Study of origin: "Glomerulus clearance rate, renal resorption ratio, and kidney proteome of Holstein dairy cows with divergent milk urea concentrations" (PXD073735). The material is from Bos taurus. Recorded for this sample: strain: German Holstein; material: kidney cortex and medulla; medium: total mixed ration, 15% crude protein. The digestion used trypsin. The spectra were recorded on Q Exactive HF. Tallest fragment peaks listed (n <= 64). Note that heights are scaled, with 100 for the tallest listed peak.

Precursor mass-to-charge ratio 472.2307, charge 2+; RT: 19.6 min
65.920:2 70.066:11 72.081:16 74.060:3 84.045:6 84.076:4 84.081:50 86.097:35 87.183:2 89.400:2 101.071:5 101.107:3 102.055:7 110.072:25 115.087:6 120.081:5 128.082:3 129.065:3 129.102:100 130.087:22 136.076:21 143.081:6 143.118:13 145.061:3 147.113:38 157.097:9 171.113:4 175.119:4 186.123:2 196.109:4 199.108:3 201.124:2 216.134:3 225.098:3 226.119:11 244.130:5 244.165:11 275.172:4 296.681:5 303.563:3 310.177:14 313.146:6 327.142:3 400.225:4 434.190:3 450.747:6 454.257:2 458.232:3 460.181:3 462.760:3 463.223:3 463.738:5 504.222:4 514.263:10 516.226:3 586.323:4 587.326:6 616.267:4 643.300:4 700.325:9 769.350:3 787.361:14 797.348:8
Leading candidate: [Formyl]-KSGEGFYK
Assignment confidence: 0.90
Mods: formylation on the N-terminus
Monoisotopic mass: 942.4447 Da
Share of listed intensity explained: 60%
Bonds covered: 6 of 7
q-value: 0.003
Precursor neutral mass: 942.447 Da
Peak labels: 84.045 immonium E-H2O, 84.081 immonium K-NH3, 101.107 immonium K, 102.055 immonium E, 120.081 immonium F, 129.102 a1, 130.087 y1-NH3, 136.076 immonium Y, 145.061 int(SG), 147.113 y1, 157.097 b1, 216.134 a2, 226.119 b2-H2O, 244.130 b2, 310.177 y2, 463.223 p-H2O++, 514.263 y4, 616.267 b6-H2O, 643.300 y5, 700.325 y6, 769.350 y7-H2O, 787.361 y7, 797.348 b7